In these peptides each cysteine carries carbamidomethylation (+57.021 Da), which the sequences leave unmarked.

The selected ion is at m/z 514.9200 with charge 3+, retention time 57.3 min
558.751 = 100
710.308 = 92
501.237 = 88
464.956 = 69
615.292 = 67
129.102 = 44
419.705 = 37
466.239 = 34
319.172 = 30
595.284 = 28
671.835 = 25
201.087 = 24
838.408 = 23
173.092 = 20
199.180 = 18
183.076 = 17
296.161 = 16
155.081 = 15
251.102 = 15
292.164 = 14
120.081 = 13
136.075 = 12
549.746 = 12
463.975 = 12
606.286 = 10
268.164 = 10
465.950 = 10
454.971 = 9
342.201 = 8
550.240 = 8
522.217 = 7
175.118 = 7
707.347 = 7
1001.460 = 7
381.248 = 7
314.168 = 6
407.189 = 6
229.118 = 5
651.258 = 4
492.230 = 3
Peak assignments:
175.118  y1 +R
319.172  y3 +SG
466.239  y4 +F
595.284  y5 +E
710.308  y6 +D
838.408  y7 +K
419.705  y7++
1001.460  y8 +Y
501.237  y8++
558.751  y9++ +D
615.292  y10++ +L
671.835  y11++ +L
707.347  y12++ +A
201.087  b2 +EA
314.168  b3 +L
492.230  y8-H2O++
549.746  y9-H2O++
550.240  y9-NH3++
606.286  y10-H2O++
183.076  b2-H2O
296.161  b3-H2O
173.092  a2
229.118  internal-LD
292.164  internal-YK
342.201  internal-LLD
407.189  internal-DYK
522.217  internal-DYKD
120.081  immonium F
136.075  immonium Y
Interpretation: EALLDYKDEFSGR
Probability: 0.99
Next best: none close
Mods: none; Formula: C68H103N17O24; Calculated monoisotopic mass: 1541.7362 Da; Intensity explained: 77%; Bonds covered: 11 of 12; Source protein: Cytochrome P450 2E1 (CYP2E1, P05181); Position in protein: 88-100; Protein's organism: Homo sapiens; Stretches of unproven order: S11-G12

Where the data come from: The sample was taken from Homo sapiens. enzyme=trypsin. Method used for fragmentation: HCD.